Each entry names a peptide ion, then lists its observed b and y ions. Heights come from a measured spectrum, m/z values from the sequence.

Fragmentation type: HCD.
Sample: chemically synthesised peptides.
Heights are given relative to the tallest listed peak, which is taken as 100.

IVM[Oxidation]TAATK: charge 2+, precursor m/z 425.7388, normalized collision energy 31
147.113	19	y1
213.160	31	b2
248.160	22	y2
319.198	19	y3
319.663	1	y6^2
360.195	9	b3
369.197	18	y7^2
390.235	15	y4
491.282	44	y5
638.318	100	y6
737.386	48	y7

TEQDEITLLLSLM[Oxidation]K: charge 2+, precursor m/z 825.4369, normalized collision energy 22
147.113	7	y1
231.098	22	b2
294.148	11	y2
359.156	17	b3
407.232	16	y3
474.183	11	b4
494.264	100	y4
603.226	28	b5
607.348	50	y5
710.392	70	y12^2
716.310	32	b6
720.432	48	y6
774.913	3	y13^2
817.357	13	b7
833.516	26	y7
930.441	18	b8
934.564	82	y8
1043.526	30	b9
1047.648	35	y9
1156.610	29	b10
1176.691	14	y10
1243.642	5	b11
1291.718	28	y11
1419.776	17	y12
1503.761	4	b13

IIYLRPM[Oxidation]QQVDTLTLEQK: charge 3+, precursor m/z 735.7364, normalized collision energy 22
227.175	33	b2
275.171	2	y2
390.239	6	b3
404.214	2	y3
503.323	1	b4
517.298	2	y4
580.318	9	b9^2
618.346	5	y5
629.852	7	b10^2
659.424	6	b5
687.366	2	b11^2
731.430	3	y6
737.890	4	b12^2
773.893	8	y13^2
832.477	4	y7
851.943	9	y14^2
908.485	11	y15^2
947.504	13	y8
990.017	100	y16^2
1046.573	12	y9

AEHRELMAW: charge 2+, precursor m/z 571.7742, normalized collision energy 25
201.087	4	b2
205.097	53	y1
276.134	47	y2
312.148	2	b5^2
338.146	6	b3
368.690	26	b6^2
407.175	7	y3
434.211	54	b7^2
469.729	100	b8^2
471.734	39	y7^2
494.247	4	b4
536.256	4	y8^2
623.290	5	b5
649.301	1	y5
736.374	27	b6
805.403	9	y6
867.414	67	b7
938.451	77	b8
942.461	12	y7

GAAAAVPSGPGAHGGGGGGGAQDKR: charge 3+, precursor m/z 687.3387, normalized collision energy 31
129.066	2	b2
175.119	3	y1
200.103	8	b3
271.140	11	b4
303.214	13	y2
342.177	24	b5
441.246	10	b6
577.276	2	y13^2
689.832	5	y16^2
718.343	8	y17^2
761.859	5	y18^2
810.385	100	y19^2
859.919	12	y20^2
895.438	7	y21^2
930.957	2	y22^2
959.465	1	y11
1016.487	4	y12
1153.546	2	y13

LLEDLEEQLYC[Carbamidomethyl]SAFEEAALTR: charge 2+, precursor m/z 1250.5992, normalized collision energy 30
175.119	17	y1
227.175	27	b2
276.167	22	y2
356.218	12	b3
389.251	23	y3
460.288	28	y4
471.245	48	b4
531.325	32	y5
584.329	17	b5
660.367	25	y6
713.372	21	b6
789.410	28	y7
842.414	20	b7
936.479	39	y8
970.473	29	b8
1007.516	30	y9
1083.557	18	b9
1094.548	54	y10
1246.620	7	b10
1254.578	83	y11
1417.642	100	y12
1530.726	44	y13
1658.784	21	y14
1787.827	11	y15
1916.870	2	y16

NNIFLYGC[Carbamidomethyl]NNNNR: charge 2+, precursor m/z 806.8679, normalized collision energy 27
175.119	4	y1
229.093	77	b2
289.162	3	y2
342.177	74	b3
403.205	4	y3
489.246	23	b4
506.207	3	y8^2
517.248	3	y4
562.749	1	y9^2
602.330	10	b5
631.291	6	y5
636.283	3	y10^2
692.825	4	y11^2
765.393	3	b6
791.321	12	y6
848.343	82	y7
1011.406	98	y8
1124.490	58	y9
1271.559	100	y10
1384.643	12	y11

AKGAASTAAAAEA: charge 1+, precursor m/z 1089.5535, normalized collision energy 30
328.198	20	b4
399.235	38	b5
486.267	19	b6
587.315	41	b7
658.352	51	b8
729.389	83	b9
800.426	96	b10
871.463	100	b11
1000.506	72	b12

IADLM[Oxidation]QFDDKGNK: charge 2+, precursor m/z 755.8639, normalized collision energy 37
147.113	15	y1
185.128	28	b2
261.156	9	y2
300.155	100	b3
318.177	32	y3
413.239	7	b4
446.272	36	y4
549.748	7	y9^2
560.275	3	b5
561.299	23	y5
606.290	4	y10^2
663.803	2	y11^2
676.326	23	y6
699.322	3	y12^2
823.394	30	y7
951.453	18	y8
1098.488	9	y9
1211.573	2	y10
1326.599	2	y11